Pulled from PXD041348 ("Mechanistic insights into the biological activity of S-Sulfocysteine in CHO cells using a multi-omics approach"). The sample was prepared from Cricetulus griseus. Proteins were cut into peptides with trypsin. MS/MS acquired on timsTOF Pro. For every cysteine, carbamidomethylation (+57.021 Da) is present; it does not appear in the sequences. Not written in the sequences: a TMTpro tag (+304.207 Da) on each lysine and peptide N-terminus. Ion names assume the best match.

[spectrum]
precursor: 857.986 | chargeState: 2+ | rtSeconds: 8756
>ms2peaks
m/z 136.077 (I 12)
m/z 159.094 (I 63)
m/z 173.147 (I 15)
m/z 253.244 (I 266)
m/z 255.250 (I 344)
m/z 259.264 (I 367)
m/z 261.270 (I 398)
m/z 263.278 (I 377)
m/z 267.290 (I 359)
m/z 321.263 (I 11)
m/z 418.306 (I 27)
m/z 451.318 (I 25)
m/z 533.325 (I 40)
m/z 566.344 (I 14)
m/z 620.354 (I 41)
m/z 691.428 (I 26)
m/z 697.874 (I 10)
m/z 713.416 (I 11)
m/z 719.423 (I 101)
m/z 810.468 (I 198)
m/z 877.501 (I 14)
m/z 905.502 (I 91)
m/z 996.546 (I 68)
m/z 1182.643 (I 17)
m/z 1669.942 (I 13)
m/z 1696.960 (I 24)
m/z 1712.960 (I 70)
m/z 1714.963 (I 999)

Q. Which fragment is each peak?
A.
1714.963  precursor
810.468  y4
719.423  b4
905.502  b5
996.546  y5
159.094  imm W
620.354  b3
533.325  b2
691.428  a4
451.318  y1
1182.643  y7
566.344  y2
877.501  a5
713.416  y3

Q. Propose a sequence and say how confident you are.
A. IDSVWPFDK (confidence 0.99)